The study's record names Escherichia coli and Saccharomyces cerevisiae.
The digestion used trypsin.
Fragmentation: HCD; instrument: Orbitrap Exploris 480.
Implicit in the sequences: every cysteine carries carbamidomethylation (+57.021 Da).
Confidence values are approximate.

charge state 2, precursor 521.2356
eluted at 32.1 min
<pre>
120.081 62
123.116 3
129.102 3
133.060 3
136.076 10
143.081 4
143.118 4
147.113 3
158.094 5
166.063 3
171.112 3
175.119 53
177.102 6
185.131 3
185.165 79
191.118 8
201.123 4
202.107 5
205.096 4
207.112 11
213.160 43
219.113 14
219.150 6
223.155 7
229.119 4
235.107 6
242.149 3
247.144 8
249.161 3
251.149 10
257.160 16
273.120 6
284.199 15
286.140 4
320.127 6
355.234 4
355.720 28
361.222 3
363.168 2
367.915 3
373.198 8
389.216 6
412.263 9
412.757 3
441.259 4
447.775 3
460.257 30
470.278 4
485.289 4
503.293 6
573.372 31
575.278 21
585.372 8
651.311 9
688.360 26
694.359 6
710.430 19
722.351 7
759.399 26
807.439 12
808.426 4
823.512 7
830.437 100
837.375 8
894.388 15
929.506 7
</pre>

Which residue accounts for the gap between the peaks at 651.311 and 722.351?
Subtraction gives 71.040, which matches the residue mass of alanine (A) (71.037).

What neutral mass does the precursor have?
Neutral mass: 1040.457 Da; formula: (m/z − 1.00728) × 2.

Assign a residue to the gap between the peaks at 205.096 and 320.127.
The residue mass of aspartate (D) is 115.027, which matches the gap of 115.031.

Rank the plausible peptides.
FGDAFDVDR (very high, 99%)

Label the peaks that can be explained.
immonium F at 120.081, y1-NH3 at 158.094, y1 at 175.119, a2 at 177.102, b2 at 205.096, y2-NH3 at 273.120, b3 at 320.127, y3 at 389.216, y5 at 651.311, y6 at 722.351, y7 at 837.375, y8 at 894.388

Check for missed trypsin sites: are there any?
It has none.

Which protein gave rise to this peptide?
Large ribosomal subunit protein uL1A (RPL1A, P0CX43, Saccharomyces cerevisiae), residues 68 to 76.

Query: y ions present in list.
y1, y3, y5, y6, y7 and y8.

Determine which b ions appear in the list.
b2 and b3.